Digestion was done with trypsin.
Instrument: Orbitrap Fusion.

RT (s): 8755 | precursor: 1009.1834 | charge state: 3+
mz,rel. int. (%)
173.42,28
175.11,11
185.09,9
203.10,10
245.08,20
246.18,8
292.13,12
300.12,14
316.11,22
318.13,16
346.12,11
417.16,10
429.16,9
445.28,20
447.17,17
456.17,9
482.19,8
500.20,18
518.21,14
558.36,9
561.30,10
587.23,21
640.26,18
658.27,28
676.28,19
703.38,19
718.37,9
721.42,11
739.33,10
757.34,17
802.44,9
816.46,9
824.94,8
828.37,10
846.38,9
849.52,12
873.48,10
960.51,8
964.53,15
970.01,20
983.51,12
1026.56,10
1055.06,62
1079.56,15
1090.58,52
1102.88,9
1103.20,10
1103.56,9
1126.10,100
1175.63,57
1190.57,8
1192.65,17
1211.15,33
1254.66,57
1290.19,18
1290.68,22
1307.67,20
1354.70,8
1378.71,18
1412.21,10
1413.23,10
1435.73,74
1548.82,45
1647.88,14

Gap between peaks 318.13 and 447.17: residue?
A difference of 129.04 is observed; it matches glutamate (E), residue mass 129.04.

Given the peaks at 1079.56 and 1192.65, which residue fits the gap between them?
A difference of 113.09 is observed; it matches leucine or isoleucine (L/I), residue mass 113.08.

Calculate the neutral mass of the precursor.
3024.528 Da, i.e. (m/z − 1.00728) × 3.

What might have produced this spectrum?
TTDEASAVAAGLYQVIGADIDDKYIAQVK
Posterior probability: 99%
Next best: n/a

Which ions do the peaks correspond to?
y21^2 (1126.10); y13 (1435.73); y19^2 (1055.06); y22^2 (1175.63); y24^2 (1254.66); y20^2 (1090.58); y14 (1548.82); y23^2 (1211.15); b7-18 (658.27); int. DEA (316.11); b6-18 (587.23); y17^2 (970.01); y4 (445.28); int. DE (245.08); y11 (1307.67); b7 (676.28); y25^2 (1290.19); b5-18 (500.20); y12 (1378.71); b4 (447.17); y10 (1192.65); b8-18 (757.34); b3 (318.13); y9 (1079.56); y8 (964.53); b3-18 (300.12); b5 (518.21); y15 (1647.88); y7 (849.52); int. YQ (292.13); y6 (721.42); int. TDE (346.12); a2 (175.11); y18^2 (1026.56); int. TDEA (417.16); y27^2 (1412.21); b9-18 (828.37); b2 (203.10); b4-18 (429.16); b2-18 (185.09); b9 (846.38); y5 (558.36); y13^2 (718.37); y2 (246.18); y26^2 (1354.70)

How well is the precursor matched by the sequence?
The calculated m/z equals 1009.1837; accordingly, the error equals -0.3 ppm.

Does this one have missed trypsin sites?
1 missed: after K23.

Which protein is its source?
Phosphoglucomutase (CLOSTASPAR_06745, C0DBT8, [Clostridium] asparagiforme), residues 131 to 159.